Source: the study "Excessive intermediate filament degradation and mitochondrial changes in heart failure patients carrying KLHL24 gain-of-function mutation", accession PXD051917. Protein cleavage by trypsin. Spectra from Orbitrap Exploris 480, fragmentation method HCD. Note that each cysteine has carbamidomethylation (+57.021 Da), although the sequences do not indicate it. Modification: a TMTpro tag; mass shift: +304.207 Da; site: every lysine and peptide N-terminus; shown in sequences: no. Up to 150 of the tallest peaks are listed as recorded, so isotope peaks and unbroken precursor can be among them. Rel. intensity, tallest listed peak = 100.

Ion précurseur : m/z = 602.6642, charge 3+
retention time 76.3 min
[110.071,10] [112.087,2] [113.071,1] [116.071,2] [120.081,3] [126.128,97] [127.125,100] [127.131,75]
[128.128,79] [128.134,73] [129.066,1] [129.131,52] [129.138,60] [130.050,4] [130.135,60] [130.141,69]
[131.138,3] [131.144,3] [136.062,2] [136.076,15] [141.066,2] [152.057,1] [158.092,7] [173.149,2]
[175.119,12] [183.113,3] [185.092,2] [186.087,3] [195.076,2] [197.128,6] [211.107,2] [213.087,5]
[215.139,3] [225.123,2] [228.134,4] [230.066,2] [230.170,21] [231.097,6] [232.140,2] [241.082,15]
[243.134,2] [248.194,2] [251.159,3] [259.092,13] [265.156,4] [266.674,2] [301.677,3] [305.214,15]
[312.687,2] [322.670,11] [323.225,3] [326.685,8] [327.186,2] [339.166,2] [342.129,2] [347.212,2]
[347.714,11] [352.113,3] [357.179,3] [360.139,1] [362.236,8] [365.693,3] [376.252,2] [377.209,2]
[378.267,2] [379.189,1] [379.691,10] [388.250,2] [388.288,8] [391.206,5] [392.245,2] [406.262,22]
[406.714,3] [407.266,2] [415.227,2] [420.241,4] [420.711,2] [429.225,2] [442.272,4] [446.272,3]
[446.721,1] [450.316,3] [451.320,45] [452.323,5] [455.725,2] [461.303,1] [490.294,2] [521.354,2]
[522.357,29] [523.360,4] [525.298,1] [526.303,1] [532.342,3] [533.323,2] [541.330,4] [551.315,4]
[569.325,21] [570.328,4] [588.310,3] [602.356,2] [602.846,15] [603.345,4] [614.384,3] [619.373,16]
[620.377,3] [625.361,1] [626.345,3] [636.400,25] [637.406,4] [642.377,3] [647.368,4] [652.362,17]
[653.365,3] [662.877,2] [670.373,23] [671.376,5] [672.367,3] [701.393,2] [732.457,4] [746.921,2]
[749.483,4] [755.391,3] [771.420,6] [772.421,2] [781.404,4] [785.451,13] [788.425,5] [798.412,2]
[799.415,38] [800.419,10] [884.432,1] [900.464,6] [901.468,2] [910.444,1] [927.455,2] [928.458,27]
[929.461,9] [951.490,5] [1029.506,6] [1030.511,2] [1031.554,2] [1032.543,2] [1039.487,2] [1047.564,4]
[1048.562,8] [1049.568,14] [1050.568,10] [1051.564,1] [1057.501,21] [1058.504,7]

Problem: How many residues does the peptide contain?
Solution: Peptide length = 10 residues.

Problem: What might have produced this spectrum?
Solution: TYTEEELNAK
Est. probability: 99%

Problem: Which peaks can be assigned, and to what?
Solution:
| m/z | ion |
|---|---|
| 127.125 | reporter ion |
| 126.128 | reporter ion |
| 128.128 | reporter ion |
| 127.131 | reporter ion |
| 128.134 | reporter ion |
| 130.141 | reporter ion |
| 129.138 | reporter ion |
| 130.135 | reporter ion |
| 129.131 | reporter ion |
| 451.320 | y1 |
| 799.415 | b4 |
| 522.357 | y2 |
| 928.458 | b5 |
| 636.400 | y3 |
| 670.373 | b3 |
| 406.262 | b1 |
| 1057.501 | b6 |
| 569.325 | b2 |
| 652.362 | b3-H2O |
| 619.373 | y3-NH3 |
| 136.076 | immonium Y |
| 305.214 | cleaved tag |
| 241.082 | int. EE-H2O |
| 259.092 | int. EE |
| 800.419 | b4 isotope |
| 929.461 | b5 isotope |
| 1058.504 | b6 isotope |
| 158.092 | int. NA-CO |
| 231.097 | int. TE |
| 900.464 | a5 |
| 771.420 | a4 |
| 1029.506 | a6 |
| 452.323 | y1 isotope |
| 671.376 | b3 isotope |
| 213.087 | int. TE-H2O |
| 228.134 | int. LN |
| 570.328 | b2 isotope |
| 781.404 | b4-H2O |
| 541.330 | a2 |
| 551.315 | b2-H2O |
| 732.457 | y4-NH3 |
| 637.406 | y3 isotope |
| 523.360 | y2 isotope |
| 749.483 | y4 |
| 215.139 | int. EL-CO |
| 131.138 | reporter ion |
| 653.365 | b3-H2O isotope |
| 642.377 | a3 |
| 186.087 | int. NA |
| 357.179 | int. ELN |
| 620.377 | y3-NH3 isotope |
| 131.144 | reporter ion |
| 407.266 | b1 isotope |
| 225.123 | int. EL-H2O |
| 901.468 | a5 isotope |
| 1039.487 | b6-H2O |
| 342.129 | int. TEE-H2O |
| 243.134 | int. EL |
| 378.267 | a1 |
| 339.166 | int. ELN-H2O |
| 1030.511 | a6 isotope |
| 772.421 | a4 isotope |
| 910.444 | b5-H2O |
| 360.139 | int. TEE |

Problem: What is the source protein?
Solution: [F-actin]-monooxygenase MICAL3 (MICAL3, Q7RTP6), residues 1818 to 1827.

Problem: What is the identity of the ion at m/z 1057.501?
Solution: m/z 1057.501 is identified as b6, representing the first 6 residues (TYTEEE), charge 1+.

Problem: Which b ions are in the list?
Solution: b1, b2, b3, b4, b5 and b6.

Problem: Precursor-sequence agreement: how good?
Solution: The deviation from the calculated m/z of 602.6641 is +0.2 ppm.